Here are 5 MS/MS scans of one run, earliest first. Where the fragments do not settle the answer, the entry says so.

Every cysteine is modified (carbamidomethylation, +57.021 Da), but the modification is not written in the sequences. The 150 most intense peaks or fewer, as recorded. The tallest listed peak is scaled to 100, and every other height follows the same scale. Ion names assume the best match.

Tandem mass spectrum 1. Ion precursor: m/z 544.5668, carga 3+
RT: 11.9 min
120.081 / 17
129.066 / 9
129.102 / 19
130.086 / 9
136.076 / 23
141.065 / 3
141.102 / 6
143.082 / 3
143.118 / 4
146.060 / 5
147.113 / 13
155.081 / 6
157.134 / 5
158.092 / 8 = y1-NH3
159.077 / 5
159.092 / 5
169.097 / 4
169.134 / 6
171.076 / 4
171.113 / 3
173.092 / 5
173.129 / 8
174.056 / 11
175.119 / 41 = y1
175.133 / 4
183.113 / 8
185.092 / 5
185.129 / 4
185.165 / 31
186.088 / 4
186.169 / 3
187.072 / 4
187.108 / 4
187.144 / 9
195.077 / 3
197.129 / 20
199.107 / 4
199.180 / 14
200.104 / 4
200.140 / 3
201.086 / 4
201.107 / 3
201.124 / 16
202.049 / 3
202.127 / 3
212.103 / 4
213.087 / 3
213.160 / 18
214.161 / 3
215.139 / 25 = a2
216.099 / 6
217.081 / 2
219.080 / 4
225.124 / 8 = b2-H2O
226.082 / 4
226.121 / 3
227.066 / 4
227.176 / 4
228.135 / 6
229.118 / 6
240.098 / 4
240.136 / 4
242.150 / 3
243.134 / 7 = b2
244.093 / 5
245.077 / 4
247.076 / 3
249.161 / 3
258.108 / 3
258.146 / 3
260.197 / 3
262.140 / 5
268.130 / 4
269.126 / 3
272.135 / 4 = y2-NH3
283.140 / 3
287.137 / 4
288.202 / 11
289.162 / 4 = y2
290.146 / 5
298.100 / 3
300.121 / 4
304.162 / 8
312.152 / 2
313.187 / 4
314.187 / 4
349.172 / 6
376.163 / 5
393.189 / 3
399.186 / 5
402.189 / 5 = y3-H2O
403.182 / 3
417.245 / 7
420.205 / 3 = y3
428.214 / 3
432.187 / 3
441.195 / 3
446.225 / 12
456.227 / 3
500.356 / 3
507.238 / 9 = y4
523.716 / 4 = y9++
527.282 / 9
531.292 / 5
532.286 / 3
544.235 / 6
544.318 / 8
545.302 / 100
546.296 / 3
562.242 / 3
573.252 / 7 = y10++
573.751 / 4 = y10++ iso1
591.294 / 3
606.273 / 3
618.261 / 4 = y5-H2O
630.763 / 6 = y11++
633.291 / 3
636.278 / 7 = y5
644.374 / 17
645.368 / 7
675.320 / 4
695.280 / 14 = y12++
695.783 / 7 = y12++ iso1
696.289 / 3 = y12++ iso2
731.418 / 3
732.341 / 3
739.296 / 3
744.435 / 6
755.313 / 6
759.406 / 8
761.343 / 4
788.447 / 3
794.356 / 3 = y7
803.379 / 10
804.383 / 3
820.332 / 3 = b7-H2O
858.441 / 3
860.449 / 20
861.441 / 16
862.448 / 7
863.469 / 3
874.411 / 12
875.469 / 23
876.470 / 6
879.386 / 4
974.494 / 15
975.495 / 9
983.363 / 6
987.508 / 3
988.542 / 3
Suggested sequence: ELEDVTESAESMNR, carrying a sodium ion in place of a proton (+21.982 Da) at an undetermined site, probability 0.90
Source protein: Myosin-14 (MYH14, Q7Z406) | Neutral mass: 1630.679 Da

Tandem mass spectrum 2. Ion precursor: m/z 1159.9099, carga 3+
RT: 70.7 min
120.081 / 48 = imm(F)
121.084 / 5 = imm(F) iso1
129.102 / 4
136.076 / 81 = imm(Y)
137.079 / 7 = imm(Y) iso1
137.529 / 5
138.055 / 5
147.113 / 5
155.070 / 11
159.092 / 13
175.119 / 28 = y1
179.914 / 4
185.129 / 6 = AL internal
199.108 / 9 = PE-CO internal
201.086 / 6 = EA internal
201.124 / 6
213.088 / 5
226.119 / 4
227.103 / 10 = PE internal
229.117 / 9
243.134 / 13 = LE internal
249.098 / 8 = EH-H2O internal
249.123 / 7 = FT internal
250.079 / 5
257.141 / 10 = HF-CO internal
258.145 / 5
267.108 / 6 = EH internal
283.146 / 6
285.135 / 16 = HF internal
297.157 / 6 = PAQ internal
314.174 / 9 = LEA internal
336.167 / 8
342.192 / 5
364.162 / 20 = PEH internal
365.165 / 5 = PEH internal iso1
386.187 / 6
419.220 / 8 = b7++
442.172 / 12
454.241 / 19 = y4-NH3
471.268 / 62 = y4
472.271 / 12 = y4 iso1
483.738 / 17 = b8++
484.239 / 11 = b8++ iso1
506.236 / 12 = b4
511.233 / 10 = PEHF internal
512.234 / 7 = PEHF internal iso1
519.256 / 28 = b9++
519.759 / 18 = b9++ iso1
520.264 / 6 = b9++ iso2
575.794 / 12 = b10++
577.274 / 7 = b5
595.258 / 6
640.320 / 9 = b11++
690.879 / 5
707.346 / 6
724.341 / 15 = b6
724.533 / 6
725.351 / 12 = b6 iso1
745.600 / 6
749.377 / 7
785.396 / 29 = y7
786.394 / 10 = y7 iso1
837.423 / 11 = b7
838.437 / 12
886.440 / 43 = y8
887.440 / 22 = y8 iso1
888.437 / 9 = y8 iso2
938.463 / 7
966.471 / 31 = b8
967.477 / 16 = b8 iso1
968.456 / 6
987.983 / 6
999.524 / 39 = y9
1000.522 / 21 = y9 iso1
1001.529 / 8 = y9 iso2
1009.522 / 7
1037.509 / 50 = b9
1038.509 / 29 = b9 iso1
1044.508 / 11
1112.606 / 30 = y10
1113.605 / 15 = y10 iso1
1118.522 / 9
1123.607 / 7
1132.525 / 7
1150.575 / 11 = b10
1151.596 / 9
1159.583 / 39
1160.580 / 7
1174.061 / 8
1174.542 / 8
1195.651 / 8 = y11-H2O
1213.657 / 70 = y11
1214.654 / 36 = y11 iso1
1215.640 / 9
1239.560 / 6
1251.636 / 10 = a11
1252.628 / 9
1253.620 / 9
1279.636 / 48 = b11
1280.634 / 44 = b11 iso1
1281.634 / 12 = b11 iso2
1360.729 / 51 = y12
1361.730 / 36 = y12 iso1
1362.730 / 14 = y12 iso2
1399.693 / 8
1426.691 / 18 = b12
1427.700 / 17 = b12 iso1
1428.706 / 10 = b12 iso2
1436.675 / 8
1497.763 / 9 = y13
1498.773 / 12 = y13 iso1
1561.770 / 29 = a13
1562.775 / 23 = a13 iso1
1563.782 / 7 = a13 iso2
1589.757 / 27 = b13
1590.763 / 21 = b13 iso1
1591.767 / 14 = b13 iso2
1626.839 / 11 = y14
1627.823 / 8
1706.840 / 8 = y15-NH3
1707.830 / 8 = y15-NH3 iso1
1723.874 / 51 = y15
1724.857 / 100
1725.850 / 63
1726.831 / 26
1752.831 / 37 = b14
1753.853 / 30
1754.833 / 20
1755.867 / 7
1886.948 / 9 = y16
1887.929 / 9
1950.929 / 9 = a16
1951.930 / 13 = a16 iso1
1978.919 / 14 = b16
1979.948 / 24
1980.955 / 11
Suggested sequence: RGYEAFLEALEFYYPEHFTLLTGQEPAQR as its M+2 isotope, probability 0.99
Source protein: Caspase recruitment domain-containing protein 10 (CARD10, Q9BWT7) | Neutral mass: 3476.708 Da (M+2 peak)

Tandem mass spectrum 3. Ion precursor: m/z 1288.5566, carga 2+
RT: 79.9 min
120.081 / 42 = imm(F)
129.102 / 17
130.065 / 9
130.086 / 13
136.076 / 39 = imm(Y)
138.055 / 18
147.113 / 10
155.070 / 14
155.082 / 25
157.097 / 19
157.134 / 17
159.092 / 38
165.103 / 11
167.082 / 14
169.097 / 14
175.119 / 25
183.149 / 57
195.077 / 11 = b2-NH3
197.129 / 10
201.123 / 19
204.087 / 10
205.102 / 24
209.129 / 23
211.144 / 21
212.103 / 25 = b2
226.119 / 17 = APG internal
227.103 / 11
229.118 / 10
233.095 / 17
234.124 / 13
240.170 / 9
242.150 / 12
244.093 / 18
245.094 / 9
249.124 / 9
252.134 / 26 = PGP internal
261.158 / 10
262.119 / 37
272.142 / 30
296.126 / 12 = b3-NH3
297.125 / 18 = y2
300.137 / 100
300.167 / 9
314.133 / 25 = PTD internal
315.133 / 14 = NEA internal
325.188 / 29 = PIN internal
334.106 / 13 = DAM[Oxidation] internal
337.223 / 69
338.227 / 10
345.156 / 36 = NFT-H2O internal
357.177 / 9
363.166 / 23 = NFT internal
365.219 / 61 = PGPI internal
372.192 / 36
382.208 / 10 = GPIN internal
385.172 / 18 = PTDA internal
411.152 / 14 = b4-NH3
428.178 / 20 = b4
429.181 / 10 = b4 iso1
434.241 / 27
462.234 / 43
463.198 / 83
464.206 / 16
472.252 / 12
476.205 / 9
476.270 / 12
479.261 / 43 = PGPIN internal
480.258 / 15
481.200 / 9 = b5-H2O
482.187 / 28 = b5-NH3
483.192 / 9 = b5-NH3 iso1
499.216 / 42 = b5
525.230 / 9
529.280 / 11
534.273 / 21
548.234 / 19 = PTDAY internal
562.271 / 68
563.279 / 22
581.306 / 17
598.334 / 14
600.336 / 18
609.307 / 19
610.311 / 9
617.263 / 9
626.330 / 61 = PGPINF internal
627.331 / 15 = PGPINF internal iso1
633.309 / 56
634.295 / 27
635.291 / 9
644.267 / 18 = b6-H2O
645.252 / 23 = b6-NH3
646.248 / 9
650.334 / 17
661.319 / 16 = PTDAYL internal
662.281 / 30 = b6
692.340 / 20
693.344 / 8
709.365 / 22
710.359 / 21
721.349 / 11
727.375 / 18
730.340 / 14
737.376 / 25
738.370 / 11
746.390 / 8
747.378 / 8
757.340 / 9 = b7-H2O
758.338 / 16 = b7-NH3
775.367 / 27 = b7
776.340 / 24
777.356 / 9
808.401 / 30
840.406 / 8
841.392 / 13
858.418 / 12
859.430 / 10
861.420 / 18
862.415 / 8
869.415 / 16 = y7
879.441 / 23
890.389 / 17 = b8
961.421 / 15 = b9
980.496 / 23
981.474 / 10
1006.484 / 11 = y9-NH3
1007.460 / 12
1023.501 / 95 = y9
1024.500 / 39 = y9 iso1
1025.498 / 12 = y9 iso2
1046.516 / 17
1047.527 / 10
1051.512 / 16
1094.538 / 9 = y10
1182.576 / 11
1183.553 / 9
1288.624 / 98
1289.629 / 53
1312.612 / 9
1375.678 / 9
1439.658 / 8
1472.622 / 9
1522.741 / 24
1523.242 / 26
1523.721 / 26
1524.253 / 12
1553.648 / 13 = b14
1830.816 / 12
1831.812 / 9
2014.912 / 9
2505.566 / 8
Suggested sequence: NPTDAYLDAM[Oxidation]MNEAPGPINFTMF, probability 0.45 or NPTDAYLDAMM[Oxidation]NEAPGPINFTMF, probability 0.45
Source protein: Myosin regulatory light chain 12B (MYL12B, O14950) | Neutral mass: 2575.099 Da

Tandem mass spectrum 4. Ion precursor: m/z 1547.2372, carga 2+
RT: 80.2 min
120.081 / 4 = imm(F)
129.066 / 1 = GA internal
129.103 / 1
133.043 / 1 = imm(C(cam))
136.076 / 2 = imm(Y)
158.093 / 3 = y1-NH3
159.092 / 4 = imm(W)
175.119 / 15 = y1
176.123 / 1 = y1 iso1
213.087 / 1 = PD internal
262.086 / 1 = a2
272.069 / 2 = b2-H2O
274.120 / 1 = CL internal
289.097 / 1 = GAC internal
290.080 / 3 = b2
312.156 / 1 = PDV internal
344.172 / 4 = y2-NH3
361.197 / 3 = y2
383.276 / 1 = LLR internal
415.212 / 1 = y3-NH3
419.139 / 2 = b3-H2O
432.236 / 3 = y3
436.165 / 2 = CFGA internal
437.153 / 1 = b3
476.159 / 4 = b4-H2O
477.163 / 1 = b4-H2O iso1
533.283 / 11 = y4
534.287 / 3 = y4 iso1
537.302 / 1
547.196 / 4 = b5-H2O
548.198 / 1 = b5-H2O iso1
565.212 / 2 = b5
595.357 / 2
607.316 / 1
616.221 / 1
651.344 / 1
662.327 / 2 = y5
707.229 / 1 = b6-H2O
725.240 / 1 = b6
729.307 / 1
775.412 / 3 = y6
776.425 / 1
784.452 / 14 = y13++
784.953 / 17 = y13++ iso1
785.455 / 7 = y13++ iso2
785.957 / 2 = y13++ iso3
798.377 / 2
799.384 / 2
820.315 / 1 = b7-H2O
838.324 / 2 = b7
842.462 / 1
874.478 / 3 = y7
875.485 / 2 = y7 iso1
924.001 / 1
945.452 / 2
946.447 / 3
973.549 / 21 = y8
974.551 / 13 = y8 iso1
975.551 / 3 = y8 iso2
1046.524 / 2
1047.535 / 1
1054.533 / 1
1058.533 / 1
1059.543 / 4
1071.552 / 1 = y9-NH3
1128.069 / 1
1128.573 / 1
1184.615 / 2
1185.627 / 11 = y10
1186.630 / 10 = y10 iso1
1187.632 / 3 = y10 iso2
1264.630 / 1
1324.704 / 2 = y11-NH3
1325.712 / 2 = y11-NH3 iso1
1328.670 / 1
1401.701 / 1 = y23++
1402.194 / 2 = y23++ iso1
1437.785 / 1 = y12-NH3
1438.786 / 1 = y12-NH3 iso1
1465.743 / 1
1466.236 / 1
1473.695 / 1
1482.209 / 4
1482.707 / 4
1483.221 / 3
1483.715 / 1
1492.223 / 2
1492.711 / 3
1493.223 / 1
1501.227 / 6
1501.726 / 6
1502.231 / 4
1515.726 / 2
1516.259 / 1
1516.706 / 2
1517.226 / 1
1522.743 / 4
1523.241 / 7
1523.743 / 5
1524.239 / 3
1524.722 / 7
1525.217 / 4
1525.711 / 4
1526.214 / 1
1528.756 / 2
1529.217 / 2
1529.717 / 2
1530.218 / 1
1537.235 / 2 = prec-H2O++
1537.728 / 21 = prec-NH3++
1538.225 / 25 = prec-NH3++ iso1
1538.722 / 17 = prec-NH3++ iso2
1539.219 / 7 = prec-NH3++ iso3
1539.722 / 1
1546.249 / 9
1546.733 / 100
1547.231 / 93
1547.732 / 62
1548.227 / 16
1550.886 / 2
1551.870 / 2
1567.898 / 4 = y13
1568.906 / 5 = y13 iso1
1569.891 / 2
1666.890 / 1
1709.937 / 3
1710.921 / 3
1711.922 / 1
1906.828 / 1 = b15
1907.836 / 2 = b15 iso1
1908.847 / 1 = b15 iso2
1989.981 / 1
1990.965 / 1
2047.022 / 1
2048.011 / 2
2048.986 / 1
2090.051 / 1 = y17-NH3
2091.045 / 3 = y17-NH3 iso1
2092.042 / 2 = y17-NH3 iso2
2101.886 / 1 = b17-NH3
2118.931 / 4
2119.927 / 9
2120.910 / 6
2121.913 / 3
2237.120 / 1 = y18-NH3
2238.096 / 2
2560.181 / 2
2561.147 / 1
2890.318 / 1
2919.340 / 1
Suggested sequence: ECFGACLFTCYDLLRPDVVLETAWR as its M+2 isotope, probability 0.99
Source protein: Clathrin heavy chain 1 (CLTC, Q00610) | Neutral mass: 3092.460 Da (M+2 peak)

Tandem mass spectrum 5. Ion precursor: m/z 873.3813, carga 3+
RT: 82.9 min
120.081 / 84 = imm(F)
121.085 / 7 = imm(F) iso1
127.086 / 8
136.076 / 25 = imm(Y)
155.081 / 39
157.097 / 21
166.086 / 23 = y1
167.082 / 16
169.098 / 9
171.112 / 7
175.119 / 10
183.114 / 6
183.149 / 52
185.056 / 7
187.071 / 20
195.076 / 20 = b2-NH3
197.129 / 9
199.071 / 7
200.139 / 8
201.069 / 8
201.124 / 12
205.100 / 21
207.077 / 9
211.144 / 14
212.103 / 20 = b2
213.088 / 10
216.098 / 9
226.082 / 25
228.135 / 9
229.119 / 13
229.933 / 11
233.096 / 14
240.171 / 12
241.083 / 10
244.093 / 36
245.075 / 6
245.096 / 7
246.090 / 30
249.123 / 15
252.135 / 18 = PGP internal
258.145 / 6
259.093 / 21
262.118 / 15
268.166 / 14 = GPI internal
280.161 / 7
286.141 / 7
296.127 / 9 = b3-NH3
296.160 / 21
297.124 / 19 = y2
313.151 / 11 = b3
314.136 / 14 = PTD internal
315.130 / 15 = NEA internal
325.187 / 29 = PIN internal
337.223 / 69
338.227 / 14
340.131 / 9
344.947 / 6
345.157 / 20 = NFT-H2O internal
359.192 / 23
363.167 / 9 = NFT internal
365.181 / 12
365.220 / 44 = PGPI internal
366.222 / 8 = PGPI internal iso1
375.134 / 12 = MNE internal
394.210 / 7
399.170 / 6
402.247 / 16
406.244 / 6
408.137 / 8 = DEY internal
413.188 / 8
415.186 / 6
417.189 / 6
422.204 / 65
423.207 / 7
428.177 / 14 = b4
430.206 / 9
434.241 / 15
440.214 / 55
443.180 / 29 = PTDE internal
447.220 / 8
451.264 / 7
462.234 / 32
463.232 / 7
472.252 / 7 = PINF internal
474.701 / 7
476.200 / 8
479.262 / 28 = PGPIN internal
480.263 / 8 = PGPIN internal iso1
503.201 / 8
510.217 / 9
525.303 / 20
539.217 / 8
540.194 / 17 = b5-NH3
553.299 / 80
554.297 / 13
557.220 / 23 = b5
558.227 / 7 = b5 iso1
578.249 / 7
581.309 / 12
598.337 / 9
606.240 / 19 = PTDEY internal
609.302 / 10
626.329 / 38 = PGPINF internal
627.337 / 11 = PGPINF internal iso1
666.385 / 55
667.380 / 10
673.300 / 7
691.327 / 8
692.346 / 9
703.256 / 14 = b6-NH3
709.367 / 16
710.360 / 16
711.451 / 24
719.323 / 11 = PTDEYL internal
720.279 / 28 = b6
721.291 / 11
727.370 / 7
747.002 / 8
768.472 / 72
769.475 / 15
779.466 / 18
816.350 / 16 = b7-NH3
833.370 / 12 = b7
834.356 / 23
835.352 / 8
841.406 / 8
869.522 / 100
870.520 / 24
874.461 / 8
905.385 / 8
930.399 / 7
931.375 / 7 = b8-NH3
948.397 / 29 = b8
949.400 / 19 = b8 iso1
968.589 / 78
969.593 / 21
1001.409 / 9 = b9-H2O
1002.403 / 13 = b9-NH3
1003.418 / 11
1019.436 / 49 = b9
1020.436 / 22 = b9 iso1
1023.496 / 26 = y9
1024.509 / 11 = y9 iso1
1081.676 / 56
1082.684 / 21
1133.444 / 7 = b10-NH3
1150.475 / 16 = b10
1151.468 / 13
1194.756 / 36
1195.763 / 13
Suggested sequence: NPTDEYLDAMMNEAPGPINFTMF, probability 0.99
Source protein: Myosin regulatory light chain 12A (MYL12A, P19105) | Neutral mass: 2617.122 Da

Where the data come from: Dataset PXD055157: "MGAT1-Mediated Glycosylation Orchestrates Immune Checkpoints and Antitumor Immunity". Derived from Homo sapiens. Digestion was done with trypsin. Data were collected with HCD fragmentation on Q Exactive Plus.